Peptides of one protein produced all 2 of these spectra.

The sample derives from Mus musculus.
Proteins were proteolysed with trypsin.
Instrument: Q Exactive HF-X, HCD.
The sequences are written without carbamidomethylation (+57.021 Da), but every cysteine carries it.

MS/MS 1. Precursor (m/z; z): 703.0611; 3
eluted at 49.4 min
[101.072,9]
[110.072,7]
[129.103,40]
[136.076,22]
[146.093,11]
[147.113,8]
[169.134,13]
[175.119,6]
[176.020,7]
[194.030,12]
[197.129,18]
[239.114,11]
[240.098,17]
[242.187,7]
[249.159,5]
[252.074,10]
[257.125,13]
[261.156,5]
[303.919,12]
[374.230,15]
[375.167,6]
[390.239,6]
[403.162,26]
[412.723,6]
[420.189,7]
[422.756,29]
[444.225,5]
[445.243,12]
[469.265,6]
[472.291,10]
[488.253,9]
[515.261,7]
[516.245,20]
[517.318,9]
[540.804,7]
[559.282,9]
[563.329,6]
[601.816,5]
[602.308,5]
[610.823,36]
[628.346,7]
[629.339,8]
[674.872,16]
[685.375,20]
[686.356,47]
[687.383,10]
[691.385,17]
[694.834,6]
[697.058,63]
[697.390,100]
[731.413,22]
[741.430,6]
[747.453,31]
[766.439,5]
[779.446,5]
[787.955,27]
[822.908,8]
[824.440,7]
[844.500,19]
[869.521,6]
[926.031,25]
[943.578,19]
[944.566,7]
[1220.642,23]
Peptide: QQYIILKPGEIHKNPSNK
Confidence in the match: 99%
Other candidates: none close
Fragment ions: 101.072 is a1, 110.072 is Imm-H, 129.103 is y1-H2O, 136.076 is Imm-Y, 147.113 is y1, 239.114 is b2-H2O, 240.098 is b2-NH3, 242.187 is internal LK, 257.125 is b2, 261.156 is y2, 390.239 is internal YII, 403.162 is b3-NH3, 412.723 is y7++, 420.189 is b3, 445.243 is y4, 469.265 is y8++, 515.261 is b4-H2O, 516.245 is b4-NH3, 559.282 is y5, 601.816 is y11-H2O++, 602.308 is y11-NH3++, 610.823 is y11++, 628.346 is b5-H2O, 674.872 is y12++, 687.383 is y6, 697.058 is precursor-H2O+++, 697.390 is precursor-NH3+++, 731.413 is y13++, 741.430 is b6-H2O, 766.439 is b13-NH3++, 779.446 is y14-NH3++, 787.955 is y14++, 824.440 is y7, 844.500 is y15++, 869.521 is b7-H2O, 926.031 is y16++, 1220.642 is y11

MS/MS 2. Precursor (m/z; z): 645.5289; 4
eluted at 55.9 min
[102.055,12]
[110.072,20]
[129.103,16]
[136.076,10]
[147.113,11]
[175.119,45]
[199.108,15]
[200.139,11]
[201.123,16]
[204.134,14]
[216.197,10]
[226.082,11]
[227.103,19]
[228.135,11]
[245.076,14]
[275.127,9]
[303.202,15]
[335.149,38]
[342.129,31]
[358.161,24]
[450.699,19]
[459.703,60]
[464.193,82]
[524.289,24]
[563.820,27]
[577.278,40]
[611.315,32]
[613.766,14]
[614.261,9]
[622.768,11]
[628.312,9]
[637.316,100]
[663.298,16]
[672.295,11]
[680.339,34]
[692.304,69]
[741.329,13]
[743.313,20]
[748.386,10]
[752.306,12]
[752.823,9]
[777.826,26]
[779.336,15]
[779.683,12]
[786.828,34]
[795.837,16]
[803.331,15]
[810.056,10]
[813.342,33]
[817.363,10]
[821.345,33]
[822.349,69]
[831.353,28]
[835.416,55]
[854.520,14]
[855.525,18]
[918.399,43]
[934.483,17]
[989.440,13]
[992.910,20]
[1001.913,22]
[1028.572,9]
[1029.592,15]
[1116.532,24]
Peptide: ENGGDRETFTHVCSAPEDIECR
Confidence in the match: 99%
Other candidates: none close
Fragment ions: 102.055 is a1, 110.072 is Imm-H, 175.119 is y1, 199.108 is internal PE-CO, 226.082 is b2-H2O, 227.103 is internal PE, 245.076 is internal ED, 335.149 is y2, 342.129 is internal PED, 358.161 is internal EDI, 450.699 is y7-H2O++, 459.703 is y7++, 464.193 is y3, 577.278 is y4, 613.766 is b11-H2O++, 614.261 is b11-NH3++, 622.768 is b11++, 663.298 is b12-H2O++, 672.295 is b12++, 692.304 is y5, 741.329 is y18+++, 743.313 is b13-H2O++, 779.336 is y20+++, 786.828 is b14-H2O++, 795.837 is b14++, 803.331 is y6-H2O, 817.363 is y21+++, 821.345 is y6, 822.349 is b15-H2O++, 831.353 is b15++, 918.399 is y7, 989.440 is y8, 992.910 is b18-H2O++, 1001.913 is b18++

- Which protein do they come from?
  Mucin-2 (Muc2, Q80Z19).